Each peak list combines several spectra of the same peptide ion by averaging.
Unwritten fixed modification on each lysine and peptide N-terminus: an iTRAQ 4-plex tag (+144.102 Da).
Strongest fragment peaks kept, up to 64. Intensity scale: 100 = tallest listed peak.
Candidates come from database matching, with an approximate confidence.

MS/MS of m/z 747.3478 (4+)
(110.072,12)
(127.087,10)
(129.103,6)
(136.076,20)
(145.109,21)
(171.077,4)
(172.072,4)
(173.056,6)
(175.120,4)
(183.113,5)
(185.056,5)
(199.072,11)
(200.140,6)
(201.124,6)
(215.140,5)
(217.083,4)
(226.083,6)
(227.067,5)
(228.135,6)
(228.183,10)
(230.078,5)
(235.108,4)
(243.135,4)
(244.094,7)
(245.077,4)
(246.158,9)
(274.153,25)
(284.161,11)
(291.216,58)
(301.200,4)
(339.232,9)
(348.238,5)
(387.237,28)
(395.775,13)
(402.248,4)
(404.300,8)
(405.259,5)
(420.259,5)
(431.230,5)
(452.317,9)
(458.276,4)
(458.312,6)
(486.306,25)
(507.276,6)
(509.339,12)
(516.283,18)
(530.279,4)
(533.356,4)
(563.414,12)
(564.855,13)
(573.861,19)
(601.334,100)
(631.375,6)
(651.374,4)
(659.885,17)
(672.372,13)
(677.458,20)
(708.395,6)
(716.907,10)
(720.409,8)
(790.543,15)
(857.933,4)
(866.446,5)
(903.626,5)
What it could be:
1) ELVDFLS[Phospho]EDS[Phospho]DNGDENLLNKK - 99%
Modifications: phosphorylation on S7 and phosphorylation on S10; Molecular formula: C113[13C]9H198N29[15N]3O50P2; Intensity explained: 70%; Residues whose order the peaks leave open: F5-D11
Identified fragments:
m/z 291.22: y1+
m/z 563.41: y2+
m/z 677.46: y3+
m/z 339.23: y3++
m/z 790.54: y4+
m/z 395.78: y4++
m/z 903.63: y5+
m/z 452.32: y5++
m/z 509.34: y6++
m/z 573.86: y7++
m/z 631.38: y8++
m/z 659.89: y9++
m/z 716.91: y10++
m/z 274.15: b1+
m/z 387.24: b2+
m/z 486.31: b3+
m/z 601.33: b4+
m/z 564.86: y7-H2O++
m/z 651.37: y9-NH3++
m/z 708.40: y10-NH3++
m/z 866.45: y13-H3PO4++
m/z 246.16: a1+
m/z 458.31: a3+
m/z 172.07: internal-NG
m/z 173.06: internal-GD
m/z 200.14: internal-NL-CO
m/z 217.08: internal-ED-CO
m/z 226.08: internal-EN-H2O
m/z 227.07: internal-ED-H2O
m/z 228.14: internal-NL
m/z 230.08: internal-DN
m/z 244.09: internal-EN
m/z 245.08: internal-ED
m/z 145.11: cleaved tag

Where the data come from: Sample source (organism): Plasmodium falciparum. Dissociation method: HCD.